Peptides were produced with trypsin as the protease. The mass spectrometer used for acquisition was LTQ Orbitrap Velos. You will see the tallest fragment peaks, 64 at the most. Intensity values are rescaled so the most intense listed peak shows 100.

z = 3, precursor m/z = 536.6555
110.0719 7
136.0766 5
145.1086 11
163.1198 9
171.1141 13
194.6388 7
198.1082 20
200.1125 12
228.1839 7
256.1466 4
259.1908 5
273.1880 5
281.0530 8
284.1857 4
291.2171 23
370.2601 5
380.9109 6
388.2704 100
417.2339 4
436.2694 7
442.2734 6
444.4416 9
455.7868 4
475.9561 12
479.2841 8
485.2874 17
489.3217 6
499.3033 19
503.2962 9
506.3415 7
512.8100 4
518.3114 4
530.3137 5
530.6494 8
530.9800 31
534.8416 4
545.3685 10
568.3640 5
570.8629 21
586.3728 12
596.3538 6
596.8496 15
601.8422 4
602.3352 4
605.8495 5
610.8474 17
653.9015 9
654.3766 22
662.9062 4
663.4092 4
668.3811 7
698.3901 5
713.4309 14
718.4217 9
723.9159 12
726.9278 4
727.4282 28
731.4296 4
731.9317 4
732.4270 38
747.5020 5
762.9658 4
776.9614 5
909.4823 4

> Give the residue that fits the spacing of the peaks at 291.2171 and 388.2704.
Gap 97.0533: proline (P), residue mass 97.0528.

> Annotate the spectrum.
y1 +K[iTRAQ4plex] 291.22
y2 +P 388.27
y2++ 194.64
y4 +SK[iTRAQ4plex] 747.50
y5++ +Y 455.79
y6++ +N 512.81
y7++ +W 605.85
y8++ +P 654.38
b4 698.39
b7++ +YSK[iTRAQ4plex] 610.85
y2-H2O 370.26
y7-H2O++ 596.85
b7-H2O++ 601.84
b7-NH3++ 602.34
precursor-H2O+++ 530.65
precursor-NH3+++ 530.98
imm(Y) 136.08
intact tag 145.11

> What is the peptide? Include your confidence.
[iTRAQ4plex]-RPWNYSK[iTRAQ4plex]PK[iTRAQ4plex] (probable, 90%)

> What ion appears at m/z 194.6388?
The ion y2++ accounts for m/z 194.6388: the last 2 residues (PK), charge 2+.

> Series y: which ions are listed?
y1, y2, y4, y5, y6, y7 and y8.